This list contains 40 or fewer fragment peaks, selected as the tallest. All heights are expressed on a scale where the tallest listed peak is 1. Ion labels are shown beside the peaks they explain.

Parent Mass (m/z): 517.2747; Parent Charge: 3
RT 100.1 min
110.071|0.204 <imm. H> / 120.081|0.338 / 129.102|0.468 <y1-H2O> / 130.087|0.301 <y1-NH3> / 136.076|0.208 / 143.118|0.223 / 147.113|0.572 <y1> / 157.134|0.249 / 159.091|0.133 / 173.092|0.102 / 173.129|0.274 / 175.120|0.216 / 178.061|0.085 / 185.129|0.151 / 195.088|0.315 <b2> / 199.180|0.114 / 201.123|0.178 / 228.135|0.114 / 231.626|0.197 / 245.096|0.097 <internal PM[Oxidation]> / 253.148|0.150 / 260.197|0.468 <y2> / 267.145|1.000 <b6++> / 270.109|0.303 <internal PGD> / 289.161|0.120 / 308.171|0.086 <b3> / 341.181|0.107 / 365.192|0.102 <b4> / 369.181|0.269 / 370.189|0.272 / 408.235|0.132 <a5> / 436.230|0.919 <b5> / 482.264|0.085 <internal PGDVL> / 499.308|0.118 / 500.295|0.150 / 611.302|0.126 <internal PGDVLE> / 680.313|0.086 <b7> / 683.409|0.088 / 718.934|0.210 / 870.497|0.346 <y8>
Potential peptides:
  GHIGAPM[Oxidation]PGDVLELK, probability 99%
Modified residues: oxidation on M7 | Error: +3.4 ppm | Matched intensity: 58% | Bonds covered: 8 of 14 | Source protein: Pyruvate carboxylase 1 (pyc-1, O17732) | Residues: 1106-1120 | Taxon: Caenorhabditis elegans | Order not shown by the fragments: G1-H2, P8-E13

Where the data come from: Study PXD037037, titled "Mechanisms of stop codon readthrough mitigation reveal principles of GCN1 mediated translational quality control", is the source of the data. Species in the dataset: Caenorhabditis elegans and Homo sapiens. Peptides were produced with trypsin as the protease. Acquisition details: instrument Q Exactive HF, fragmentation HCD.